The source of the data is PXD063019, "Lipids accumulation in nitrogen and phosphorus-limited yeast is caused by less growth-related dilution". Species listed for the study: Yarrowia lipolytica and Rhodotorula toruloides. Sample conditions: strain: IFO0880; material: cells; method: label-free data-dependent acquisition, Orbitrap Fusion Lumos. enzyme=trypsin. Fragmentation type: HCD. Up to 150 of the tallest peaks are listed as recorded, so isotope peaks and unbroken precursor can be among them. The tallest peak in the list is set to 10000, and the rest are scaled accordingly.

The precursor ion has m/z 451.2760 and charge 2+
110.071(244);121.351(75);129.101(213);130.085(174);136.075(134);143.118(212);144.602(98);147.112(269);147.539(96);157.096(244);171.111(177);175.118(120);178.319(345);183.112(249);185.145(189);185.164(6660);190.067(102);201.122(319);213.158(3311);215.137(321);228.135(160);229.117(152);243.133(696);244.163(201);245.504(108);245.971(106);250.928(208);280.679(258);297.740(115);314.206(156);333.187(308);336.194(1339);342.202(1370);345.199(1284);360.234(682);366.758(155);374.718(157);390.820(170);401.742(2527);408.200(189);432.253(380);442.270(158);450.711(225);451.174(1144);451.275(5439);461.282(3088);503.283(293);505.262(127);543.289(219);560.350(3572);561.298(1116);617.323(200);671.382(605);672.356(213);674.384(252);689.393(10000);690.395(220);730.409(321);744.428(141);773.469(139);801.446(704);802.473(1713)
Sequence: VLEVTGRK [near certain]
Calculated mass: 900.5393 Da | Precursor error: -2.0 ppm | Matched intensity: 83% | Backbone bonds with an ion: 6 of 7 | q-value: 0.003 | Measured neutral mass: 900.537 Da
Labelled peaks: y1 = 147.112, y3 = 360.234, y4 = 461.282, y5 = 560.350, y5++ = 280.679, y6 = 689.393, y6++ = 345.199, y7 = 802.473, y7++ = 401.742, b2 = 213.158, b3 = 342.202, y1-H2O = 129.101, y1-NH3 = 130.085, y6-H2O = 671.382, y6-H2O++ = 336.194, a2 = 185.164, a3 = 314.206, parent-H2O++ = 442.270, parent++ = 451.275, internal-VT-H2O = 183.112, internal-VT = 201.122, internal-LE-CO = 215.137, internal-EV = 229.117, internal-LE = 243.133, y6 iso1 = 690.395